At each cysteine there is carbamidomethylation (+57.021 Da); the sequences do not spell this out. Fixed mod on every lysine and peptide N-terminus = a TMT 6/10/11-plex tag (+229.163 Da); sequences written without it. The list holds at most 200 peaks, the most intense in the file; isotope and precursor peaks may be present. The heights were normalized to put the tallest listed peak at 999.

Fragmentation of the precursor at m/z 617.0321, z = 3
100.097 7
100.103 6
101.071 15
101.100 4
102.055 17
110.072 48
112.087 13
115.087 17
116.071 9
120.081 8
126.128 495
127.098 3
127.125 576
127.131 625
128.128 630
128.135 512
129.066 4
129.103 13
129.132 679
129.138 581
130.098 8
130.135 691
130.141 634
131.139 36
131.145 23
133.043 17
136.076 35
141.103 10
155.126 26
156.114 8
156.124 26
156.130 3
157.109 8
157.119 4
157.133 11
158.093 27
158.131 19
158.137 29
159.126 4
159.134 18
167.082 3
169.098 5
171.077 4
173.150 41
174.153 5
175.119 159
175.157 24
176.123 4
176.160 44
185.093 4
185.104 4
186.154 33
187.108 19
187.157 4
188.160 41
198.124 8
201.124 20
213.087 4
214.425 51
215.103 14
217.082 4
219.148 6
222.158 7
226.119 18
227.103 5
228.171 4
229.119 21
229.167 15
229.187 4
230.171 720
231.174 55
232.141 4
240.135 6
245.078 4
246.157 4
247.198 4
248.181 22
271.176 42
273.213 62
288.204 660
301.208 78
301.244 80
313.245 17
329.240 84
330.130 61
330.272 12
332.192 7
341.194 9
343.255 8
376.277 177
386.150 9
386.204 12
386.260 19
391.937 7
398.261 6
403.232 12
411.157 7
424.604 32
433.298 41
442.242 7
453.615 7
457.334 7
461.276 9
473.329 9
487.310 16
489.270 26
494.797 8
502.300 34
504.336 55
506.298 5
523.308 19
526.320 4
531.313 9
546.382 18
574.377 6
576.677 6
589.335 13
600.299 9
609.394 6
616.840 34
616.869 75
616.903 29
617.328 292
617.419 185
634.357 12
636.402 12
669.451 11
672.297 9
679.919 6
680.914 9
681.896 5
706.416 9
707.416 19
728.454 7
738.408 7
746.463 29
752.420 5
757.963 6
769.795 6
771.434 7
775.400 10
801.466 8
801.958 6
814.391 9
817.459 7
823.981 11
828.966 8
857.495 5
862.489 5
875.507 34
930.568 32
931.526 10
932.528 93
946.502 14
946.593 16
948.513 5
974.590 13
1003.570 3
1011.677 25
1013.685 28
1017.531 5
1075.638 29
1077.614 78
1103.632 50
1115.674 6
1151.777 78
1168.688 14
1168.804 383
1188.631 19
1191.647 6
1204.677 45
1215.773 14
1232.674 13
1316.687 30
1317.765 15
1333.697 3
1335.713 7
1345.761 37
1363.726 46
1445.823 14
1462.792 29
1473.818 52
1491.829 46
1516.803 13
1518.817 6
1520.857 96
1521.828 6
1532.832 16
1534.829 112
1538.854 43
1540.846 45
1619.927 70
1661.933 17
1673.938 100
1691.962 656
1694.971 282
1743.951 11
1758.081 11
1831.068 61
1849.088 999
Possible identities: {"VCQKEELQK": "90%"}
Theoretical neutral mass: 1848.0748 Da | Precursor error: -0.2 ppm | Explained intensity: 60% | Bond coverage: 7 of 8 | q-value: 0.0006 | Source protein: Transcription factor MafF (MAFF, Q9ULX9) | Stretches of unproven order: Q3-K4
Fragment matches: 376.277: y1; 504.336: y2; 746.463: y4; 875.507: y5; 680.914: y7++; 1520.857: y8; 329.240: b1; 489.270: b2; 974.590: b4; 1103.632: b5; 1232.674: b6; 1345.761: b7; 1473.818: b8; 487.310: y2-NH3; 728.454: y4-H2O; 857.495: y5-H2O; 752.420: y8-NH3++; 600.299: b3-NH3; 301.244: a1; 461.276: a2; 589.335: a3; 946.593: a4; 1075.638: a5; 1204.677: a6; 1317.765: a7; 1445.823: a8; 1849.088: p; 101.071: imm(Q); 102.055: imm(E); 133.043: imm(C(cam)); 230.171: tag ion; 126.128: reporter ion; 127.125: reporter ion; 127.131: reporter ion; 128.128: reporter ion; 128.135: reporter ion; 129.132: reporter ion; 129.138: reporter ion; 130.135: reporter ion; 130.141: reporter ion; 131.139: reporter ion; 131.145: reporter ion; 231.174: tag ion M+1

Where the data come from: Sample species: Homo sapiens. Conditions of this sample: strain: iPSC line with NKX2-1 GFP and SFTPC tdTomato reporters; material: iPSC-derived alveolar epithelial type 2 cells; genotype: doxycycline-inducible KRAS G12D in AAVS1; extract: whole proteome; tmt mix: doxycycline vs vehicle. The proteins had been digested by trypsin. The instrument was Q Exactive HF-X. Multiply charged fragments may be listed at their singly charged m/z, since the data were charge-deconvoluted.